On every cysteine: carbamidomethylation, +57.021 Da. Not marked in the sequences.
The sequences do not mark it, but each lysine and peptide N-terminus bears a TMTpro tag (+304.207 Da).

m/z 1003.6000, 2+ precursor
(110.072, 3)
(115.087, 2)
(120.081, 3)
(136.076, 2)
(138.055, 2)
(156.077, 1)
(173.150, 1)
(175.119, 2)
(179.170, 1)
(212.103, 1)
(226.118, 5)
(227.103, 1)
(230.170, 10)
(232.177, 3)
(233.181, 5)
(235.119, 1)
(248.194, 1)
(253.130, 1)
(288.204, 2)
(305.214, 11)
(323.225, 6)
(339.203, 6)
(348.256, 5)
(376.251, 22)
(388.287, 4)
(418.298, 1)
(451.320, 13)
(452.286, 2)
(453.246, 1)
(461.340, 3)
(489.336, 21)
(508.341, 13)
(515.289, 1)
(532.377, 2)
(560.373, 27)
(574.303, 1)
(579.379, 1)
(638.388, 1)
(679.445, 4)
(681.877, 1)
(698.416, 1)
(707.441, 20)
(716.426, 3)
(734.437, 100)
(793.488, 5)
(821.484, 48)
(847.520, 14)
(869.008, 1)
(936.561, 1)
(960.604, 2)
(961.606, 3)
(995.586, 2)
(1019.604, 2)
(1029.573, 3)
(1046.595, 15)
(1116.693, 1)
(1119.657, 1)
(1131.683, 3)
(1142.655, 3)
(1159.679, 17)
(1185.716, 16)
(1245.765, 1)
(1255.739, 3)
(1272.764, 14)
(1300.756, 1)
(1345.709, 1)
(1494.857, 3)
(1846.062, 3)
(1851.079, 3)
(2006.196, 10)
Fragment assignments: 120.081 (imm(F)), 212.103 (int. NP), 226.118 (int. PQ), 227.103 (int. PE), 305.214 (whole tag), 339.203 (int. PQL), 348.256 (a(1)+), 376.251 (b(1)+), 451.320 (y(1)+), 452.286 (int. PQLI), 453.246 (int. NPQL), 461.340 (a(2)+), 489.336 (b(2)+), 508.341 (y(2)+), 532.377 (a(3)+), 560.373 (b(3)+), 679.445 (a(4)+), 707.441 (b(4)+), 716.426 (y(4)-H2O+), 734.437 (y(4)+), 793.488 (a(5)+), 821.484 (b(5)+), 847.520 (y(5)+), 960.604 (y(6)+), 1029.573 (b(7)-NH3+), 1046.595 (b(7)+), 1131.683 (a(8)+), 1142.655 (b(8)-NH3+), 1159.679 (b(8)+), 1185.716 (y(8)+), 1255.739 (b(9)-NH3+), 1272.764 (b(9)+), 2006.196 (p+)
Proposed peptides: {"ALAFNPQLIPEGK": "99%"}
Molecular formula: C81[13C]14H154N18[15N]4O24 | Calculated monoisotopic mass: 2005.1857 Da | Share of listed intensity explained: 84% | Bond coverage: 10 of 12 | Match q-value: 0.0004 | Protein's organism: Python bivittatus | Observed mass: 2005.185 Da

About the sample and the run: Sample source (organism): Python bivittatus. Ventricle lysed in SDS buffer, reduced/alkylated, SP3 digestion with Lys-C/trypsin, TMTpro 16-plex labelling, high-pH reversed-phase fractionation into 12 fractions, nano C18 LC on Q Exactive HF-X, HCD MS2 data-dependent top-15. Experimental condition: material: heart ventricle tissue; mixed: pooled feeding timepoints (TMT multiplex). Proteolysis: trypsin. Spectra from Q Exactive HF-X. Processing: isotope clusters collapsed and converted to charge 1; other peaks left as measured.